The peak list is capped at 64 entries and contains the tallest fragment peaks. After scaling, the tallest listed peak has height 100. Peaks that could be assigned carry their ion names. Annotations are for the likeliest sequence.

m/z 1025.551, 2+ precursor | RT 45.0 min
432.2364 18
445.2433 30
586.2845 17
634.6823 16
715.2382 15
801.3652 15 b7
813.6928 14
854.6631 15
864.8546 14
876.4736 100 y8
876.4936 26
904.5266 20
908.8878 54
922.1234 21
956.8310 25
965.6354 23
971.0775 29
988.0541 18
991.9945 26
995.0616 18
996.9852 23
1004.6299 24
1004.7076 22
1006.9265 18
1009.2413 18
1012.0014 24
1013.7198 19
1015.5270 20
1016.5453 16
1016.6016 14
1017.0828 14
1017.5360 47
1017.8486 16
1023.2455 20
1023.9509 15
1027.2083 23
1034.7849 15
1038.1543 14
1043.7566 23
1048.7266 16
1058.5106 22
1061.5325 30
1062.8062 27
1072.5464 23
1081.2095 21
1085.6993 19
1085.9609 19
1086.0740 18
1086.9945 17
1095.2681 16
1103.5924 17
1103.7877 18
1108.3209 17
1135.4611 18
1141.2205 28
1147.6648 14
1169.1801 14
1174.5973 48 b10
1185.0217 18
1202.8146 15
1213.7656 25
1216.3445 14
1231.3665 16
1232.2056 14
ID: LESQQNTFLIPTSFSPLK, uncertain
Observed mass: 2049.087 Da

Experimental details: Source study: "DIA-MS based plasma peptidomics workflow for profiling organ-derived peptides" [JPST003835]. Species sampled: Mus musculus. The workflow contained no protease digestion step. Which instrument? timsTOF HT.